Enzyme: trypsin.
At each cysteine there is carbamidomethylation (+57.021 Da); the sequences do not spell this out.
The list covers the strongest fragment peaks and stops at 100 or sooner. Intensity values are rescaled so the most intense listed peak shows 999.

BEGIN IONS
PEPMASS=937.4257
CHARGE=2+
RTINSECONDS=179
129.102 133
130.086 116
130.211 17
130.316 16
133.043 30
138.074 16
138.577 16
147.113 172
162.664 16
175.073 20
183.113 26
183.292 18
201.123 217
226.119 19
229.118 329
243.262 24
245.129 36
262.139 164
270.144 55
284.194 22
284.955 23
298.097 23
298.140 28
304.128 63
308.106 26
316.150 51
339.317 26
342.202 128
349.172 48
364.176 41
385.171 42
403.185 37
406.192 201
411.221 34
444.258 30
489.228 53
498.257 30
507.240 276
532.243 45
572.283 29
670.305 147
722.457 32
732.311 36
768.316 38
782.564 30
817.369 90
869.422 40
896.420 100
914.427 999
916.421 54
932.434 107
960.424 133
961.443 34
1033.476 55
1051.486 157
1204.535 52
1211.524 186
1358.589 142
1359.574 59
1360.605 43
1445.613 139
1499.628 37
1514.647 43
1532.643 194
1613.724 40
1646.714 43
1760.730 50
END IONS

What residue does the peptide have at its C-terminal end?
Lysine, written K.

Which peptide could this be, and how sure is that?
* IDISSFCHPFYTGSDK - 99%

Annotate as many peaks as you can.
914.427 = y8, 229.118 = b2, 507.240 = y5, 201.123 = a2, 406.192 = y4, 1532.643 = y13, 1211.524 = y10, 147.113 = y1, 262.139 = y2, 1051.486 = y9, 670.305 = y6, 1358.589 = y11, 1445.613 = y12, 129.102 = y1-18, 960.424 = b8, 342.202 = b3, 130.086 = y1-17, 932.434 = a8, 896.420 = y8-18, 817.369 = y7, 1359.574 = y11 13C, 1033.476 = y9-18, 489.228 = y5-18, 1204.535 = b10, 316.150 = DIS internal, 349.172 = y3, 1514.647 = y13-18, 403.185 = DISS internal, 245.129 = PF internal, 961.443 = b8 13C, 411.221 = b4-18, 133.043 = immonium C(cam), 498.257 = b5-18, 298.140 = DIS-18 internal, 308.106 = FC internal, 298.097 = CH internal, 175.073 = SS internal

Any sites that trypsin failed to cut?
No, none.

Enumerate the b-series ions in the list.
b2, b3, b8 and b10.